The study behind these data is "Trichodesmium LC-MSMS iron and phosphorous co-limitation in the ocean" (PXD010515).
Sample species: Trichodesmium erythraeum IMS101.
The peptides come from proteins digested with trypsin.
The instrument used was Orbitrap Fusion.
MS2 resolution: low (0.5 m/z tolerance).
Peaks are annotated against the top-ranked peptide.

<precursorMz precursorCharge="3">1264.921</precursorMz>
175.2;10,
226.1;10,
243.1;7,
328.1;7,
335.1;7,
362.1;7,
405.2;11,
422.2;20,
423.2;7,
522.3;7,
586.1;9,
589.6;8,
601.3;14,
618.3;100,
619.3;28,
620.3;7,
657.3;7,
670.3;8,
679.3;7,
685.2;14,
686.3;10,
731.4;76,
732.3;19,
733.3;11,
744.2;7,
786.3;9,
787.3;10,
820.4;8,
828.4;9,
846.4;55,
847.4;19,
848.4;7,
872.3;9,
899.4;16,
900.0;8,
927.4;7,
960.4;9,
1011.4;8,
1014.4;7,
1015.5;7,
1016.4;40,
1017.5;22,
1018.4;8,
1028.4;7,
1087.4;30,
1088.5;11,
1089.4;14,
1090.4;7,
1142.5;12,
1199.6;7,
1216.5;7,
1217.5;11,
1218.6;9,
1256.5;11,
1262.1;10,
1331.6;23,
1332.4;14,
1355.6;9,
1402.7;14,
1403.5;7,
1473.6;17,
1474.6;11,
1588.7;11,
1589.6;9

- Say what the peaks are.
  175.2: y1 +R | 335.1: y2 +C(cam) | 422.2: y3 +S | 618.3: y5 +PV | 731.4: y6 +L | 846.4: y7 +D | 1016.4: y9 +GI | 1087.4: y10 +A | 1216.5: y11 +E | 1331.6: y12 +D | 1402.7: y13 +A | 1473.6: y14 +A | 1588.7: y15 +D | 243.1: b2 +NK | 927.4: b8 | 1028.4: b9 +T | 1256.5: b11 +ID | 1355.6: b12 +V | 405.2: y3-NH3 | 601.3: y5-NH3 | 1199.6: y11-NH3 | 226.1: b2-NH3 | 1011.4: b9-NH3 | 828.4: b7 or y7-H2O | 423.2: y3 13C | 619.3: y5 13C | 732.3: y6 13C | 847.4: y7 13C | 1017.5: y9 13C | 1088.5: y10 13C | 1332.4: y12 13C | 1403.5: y13 13C | 1474.6: y14 13C | 1589.6: y15 13C

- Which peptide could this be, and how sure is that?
  1) NKPPEM(ox)DVTIDVDEDTYILDAADEAGIDLPVSC(cam)R: 99%

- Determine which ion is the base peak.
  The peak at m/z 618.3 is assigned to y5, which represents the last 5 residues (PVSCR), charge 1+.

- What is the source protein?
  FdxH (fdxH, Q9KJL1), residues 14 to 47.

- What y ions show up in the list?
  y1, y2, y3, y5, y6, y7, y9, y10, y11, y12, y13, y14 and y15.